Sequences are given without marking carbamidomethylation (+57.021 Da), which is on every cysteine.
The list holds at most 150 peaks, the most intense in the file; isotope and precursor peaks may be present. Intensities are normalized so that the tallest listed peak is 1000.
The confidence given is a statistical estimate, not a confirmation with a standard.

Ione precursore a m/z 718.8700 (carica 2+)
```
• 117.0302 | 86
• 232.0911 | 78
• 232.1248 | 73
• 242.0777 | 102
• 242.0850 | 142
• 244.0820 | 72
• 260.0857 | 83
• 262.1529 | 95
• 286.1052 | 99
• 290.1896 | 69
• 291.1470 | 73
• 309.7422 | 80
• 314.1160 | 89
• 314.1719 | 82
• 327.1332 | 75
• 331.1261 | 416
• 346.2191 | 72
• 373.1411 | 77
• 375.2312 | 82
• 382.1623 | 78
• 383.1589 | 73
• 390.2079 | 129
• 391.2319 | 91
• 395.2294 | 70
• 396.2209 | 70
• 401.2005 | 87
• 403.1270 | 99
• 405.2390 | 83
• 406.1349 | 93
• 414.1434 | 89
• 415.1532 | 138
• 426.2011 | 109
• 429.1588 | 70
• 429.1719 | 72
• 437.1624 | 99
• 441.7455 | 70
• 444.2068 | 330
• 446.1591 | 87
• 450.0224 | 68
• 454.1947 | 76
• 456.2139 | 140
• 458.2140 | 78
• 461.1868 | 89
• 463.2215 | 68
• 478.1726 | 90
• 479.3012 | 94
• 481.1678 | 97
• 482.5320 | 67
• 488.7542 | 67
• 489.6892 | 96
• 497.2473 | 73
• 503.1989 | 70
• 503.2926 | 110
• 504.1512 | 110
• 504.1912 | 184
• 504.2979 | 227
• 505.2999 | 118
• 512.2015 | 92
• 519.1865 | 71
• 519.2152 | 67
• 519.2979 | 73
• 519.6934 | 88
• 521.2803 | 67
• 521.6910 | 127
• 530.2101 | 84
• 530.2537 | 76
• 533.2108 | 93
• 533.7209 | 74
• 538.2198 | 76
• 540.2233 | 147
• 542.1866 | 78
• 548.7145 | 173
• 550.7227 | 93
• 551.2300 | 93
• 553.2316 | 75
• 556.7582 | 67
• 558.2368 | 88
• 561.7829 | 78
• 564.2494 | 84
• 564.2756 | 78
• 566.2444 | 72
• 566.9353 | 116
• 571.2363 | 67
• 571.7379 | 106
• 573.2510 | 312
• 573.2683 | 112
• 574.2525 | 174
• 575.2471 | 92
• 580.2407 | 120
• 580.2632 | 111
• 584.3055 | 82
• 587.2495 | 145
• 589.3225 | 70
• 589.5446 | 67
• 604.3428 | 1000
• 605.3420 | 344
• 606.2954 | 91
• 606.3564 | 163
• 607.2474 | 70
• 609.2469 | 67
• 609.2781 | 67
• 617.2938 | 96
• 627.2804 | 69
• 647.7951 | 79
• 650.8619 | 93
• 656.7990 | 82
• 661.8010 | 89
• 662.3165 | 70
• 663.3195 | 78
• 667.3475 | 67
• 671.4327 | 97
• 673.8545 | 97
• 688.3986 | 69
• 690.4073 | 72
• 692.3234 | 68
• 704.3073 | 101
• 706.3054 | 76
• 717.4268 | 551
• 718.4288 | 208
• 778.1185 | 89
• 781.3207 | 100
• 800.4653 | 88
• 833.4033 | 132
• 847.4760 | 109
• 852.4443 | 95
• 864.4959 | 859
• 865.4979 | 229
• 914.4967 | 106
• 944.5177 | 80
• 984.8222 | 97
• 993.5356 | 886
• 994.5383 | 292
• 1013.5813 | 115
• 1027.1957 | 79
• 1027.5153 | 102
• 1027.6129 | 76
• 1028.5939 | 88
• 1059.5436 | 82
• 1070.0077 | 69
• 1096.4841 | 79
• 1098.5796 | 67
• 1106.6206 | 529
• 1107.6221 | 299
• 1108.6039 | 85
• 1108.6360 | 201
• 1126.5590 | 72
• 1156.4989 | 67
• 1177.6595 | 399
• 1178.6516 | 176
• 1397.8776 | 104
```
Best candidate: SDQLEMHHAKIK
ID confidence: 90%
Formula: C61H101N19O19S | Calculated mass: 1435.7242 Da | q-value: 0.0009 | Residues whose order the peaks leave open: S1-Q3, H7-K12
Fragment ions:
993.5356	y8
864.4959	y7
1106.6206	y9
331.1261	b3
444.2068	b4
573.2510	b5
1107.6221	y9 13C
994.5383	y8 13C
865.4979	y7 13C
574.2525	b5 13C
580.2632	b10-18^2+
426.2011	b4-18
847.4760	y7-17
704.3073	b6
488.7542	y8-17^2+

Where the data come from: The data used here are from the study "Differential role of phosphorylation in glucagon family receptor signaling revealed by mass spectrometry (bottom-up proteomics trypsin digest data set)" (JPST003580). Sampled organism(s): Homo sapiens. Sample conditions: strain: FreeStyle 293-F; material: cells; treatment: glucagon (1-29); dose: 1 µM; time: 10 min. Digestion of the proteins employed trypsin.